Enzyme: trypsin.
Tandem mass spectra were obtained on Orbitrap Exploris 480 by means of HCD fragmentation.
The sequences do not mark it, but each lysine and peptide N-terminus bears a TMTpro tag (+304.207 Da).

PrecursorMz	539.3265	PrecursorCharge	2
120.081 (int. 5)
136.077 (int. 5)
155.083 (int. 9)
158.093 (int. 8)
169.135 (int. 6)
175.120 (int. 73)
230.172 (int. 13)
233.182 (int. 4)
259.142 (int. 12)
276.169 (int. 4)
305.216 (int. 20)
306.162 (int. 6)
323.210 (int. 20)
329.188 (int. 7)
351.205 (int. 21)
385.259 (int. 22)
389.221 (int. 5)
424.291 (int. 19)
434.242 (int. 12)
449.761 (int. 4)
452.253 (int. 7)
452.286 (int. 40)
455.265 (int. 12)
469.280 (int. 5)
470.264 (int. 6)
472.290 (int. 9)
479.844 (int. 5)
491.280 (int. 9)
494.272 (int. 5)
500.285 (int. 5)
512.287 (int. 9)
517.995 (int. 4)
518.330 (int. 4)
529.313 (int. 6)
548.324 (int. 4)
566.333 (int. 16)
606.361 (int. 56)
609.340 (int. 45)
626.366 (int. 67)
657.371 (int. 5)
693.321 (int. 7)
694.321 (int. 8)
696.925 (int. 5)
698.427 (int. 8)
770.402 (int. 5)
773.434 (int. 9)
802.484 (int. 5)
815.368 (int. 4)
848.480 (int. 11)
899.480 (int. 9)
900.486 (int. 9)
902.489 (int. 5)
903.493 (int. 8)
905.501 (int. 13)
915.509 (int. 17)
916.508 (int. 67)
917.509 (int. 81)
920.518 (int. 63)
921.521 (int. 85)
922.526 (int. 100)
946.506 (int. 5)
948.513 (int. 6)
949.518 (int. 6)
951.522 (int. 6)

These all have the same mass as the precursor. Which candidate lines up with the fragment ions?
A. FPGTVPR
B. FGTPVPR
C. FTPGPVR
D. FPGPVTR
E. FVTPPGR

Option D, FPGPVTR. b and y ions with a match: 6 for A, 3 for B, 3 for C, 8 for D and 4 for E.

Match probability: 0.98
Identified fragments: 175.120 (y1) | 626.366 (y6) | 606.361 (b3) | 609.340 (y6-NH3) | 452.286 (b1) | 351.205 (internal PGPV) | 305.216 (intact tag) | 424.291 (a1) | 455.265 (y4-NH3) | 259.142 (y2-NH3) | 512.287 (y5-NH3) | 472.290 (y4) | 158.093 (y1-NH3) | 452.253 (internal PGPVT) | 529.313 (y5) | 802.484 (b5) | 120.081 (Imm-F) | 276.169 (y2)